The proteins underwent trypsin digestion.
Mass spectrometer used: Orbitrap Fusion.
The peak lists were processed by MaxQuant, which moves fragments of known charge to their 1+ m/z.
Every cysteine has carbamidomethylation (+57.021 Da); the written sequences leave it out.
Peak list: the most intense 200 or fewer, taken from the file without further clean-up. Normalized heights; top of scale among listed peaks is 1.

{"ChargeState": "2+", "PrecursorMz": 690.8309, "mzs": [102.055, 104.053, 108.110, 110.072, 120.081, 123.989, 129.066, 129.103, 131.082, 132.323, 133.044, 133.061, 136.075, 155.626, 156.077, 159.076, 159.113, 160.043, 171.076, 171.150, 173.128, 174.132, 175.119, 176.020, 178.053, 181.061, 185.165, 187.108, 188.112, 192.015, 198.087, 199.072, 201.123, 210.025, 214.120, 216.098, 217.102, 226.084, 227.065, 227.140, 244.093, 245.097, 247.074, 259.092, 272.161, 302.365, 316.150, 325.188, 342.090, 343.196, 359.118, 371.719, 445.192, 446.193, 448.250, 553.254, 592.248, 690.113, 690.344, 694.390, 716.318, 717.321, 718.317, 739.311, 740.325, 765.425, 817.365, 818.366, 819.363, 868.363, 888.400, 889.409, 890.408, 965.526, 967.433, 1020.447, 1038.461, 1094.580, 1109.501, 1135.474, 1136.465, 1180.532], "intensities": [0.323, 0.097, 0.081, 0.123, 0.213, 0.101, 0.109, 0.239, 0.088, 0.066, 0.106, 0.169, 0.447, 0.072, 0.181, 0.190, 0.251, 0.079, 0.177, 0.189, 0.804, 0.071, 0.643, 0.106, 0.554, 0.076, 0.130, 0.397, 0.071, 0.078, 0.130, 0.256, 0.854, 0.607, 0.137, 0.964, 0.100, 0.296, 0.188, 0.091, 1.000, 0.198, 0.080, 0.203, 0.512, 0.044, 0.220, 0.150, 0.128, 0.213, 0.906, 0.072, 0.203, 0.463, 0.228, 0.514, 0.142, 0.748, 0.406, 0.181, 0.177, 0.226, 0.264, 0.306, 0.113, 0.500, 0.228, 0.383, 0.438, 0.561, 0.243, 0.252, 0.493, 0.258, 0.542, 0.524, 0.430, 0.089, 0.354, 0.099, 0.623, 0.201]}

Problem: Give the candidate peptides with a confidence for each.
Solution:
#1 SLAAAVEFCEQR - confident

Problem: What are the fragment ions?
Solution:
102.055  imm. E
120.081  imm. F
133.044  imm. C(cam)
173.128  a2
174.132  a2+i
175.119  y1
201.123  b2
214.120  internal-AAA
272.161  b3
325.188  b4-H2O
343.196  b4
592.248  y4
739.311  y5
868.363  y6
967.433  y7
1020.447  y8-H2O
1038.461  y8
1109.501  y9
1180.532  y10

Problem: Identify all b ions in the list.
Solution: b2, b3 and b4.